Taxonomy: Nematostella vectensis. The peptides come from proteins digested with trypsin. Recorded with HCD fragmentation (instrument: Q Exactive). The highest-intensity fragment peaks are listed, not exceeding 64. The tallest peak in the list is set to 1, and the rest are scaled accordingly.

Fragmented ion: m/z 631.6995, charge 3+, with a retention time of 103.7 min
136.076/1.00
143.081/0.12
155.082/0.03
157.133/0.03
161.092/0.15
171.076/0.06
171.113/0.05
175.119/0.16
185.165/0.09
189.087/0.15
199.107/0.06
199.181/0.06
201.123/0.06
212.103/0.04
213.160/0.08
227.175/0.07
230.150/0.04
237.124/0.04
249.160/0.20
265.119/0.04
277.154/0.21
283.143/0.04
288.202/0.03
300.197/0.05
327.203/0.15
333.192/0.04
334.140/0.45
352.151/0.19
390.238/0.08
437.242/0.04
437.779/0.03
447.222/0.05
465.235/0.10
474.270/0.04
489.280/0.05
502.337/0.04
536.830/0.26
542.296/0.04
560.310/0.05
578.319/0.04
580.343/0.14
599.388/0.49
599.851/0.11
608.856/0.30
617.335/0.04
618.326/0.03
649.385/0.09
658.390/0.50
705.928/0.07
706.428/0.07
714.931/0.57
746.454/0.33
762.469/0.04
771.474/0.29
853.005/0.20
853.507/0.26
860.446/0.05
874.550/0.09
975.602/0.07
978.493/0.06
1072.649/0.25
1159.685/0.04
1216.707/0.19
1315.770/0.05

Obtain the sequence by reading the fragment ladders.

Taking the precursor at m/z 631.6995 with its charge of 3+, we get a neutral mass of 1892.077 Da.

Series: y; read from: C-terminus; start: water plus a proton (19.018):
y1 175.119: +156.101 = R
y2 288.202: +113.083 = L/I
y4 502.337: +214.135 = a gap that fits L/I + T (order open)
y5 599.388: +97.051 = P
y6 746.454: +147.066 = F
y7 874.550: +128.096 = K
y8 975.602: +101.052 = T
y9 1072.649: +97.047 = P
y10 1159.685: +87.036 = S
y11 1216.707: +57.022 = G
y12 1315.770: +99.063 = V
From the last y ion to the intact peptide (MH+): 577.31 = unidentified residues

Start at 1.007 (a proton) and follow the b series from the N-terminus:
b2 189.087: +188.080 = a gap that fits G + M, or S + T (order open)
b3 352.151: +163.064 = Y
b4 465.235: +113.084 = L/I
b5 578.319: +113.084 = L/I

So far the sequence reads {188.080}YLLVGSPTKFP{214.135}LR, with masses in place of the unread parts. Mass does not tell L from I, so L stands for either.

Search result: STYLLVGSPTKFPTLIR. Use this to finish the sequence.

The gap of 188.080 is ST, calculated 188.080.
The gap of 214.135 is TL, calculated 214.132.
Total: 1892.077 Da calculated, 1892.077 Da from the precursor.

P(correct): 0.99
Identified fragments: imm Y 136.076, a2 161.092, b2-H2O 171.076, PT-CO internal 171.113, y1 175.119, LV-CO internal 185.165, b2 189.087, PT internal 199.107, LL-CO internal 199.181, LV internal 213.160, LL internal 227.175, TK internal 230.150, TY-CO internal 237.124, YL-CO internal 249.160, TY internal 265.119, YL internal 277.154, y2 288.202, y5²⁺ 300.197, PTK internal 327.203, b3-H2O 334.140, b3 352.151, YLL internal 390.238, a4 437.242, y7²⁺ 437.779, b4-H2O 447.222, b4 465.235, PTKF internal 474.270, y4 502.337, y9²⁺ 536.830, b5-H2O 560.310, b5 578.319, y10²⁺ 580.343, y5 599.388, y11-H2O²⁺ 599.851, y11²⁺ 608.856, y12-H2O²⁺ 649.385, y12²⁺ 658.390, y13-H2O²⁺ 705.928, y13-H2O²⁺ isotope 706.428, y13²⁺ 714.931, y6 746.454, y14-H2O²⁺ 762.469, y14²⁺ 771.474, y15²⁺ 853.005, y15²⁺ isotope 853.507, y7 874.550, y8 975.602, y9 1072.649, y10 1159.685, y11 1216.707, y12 1315.770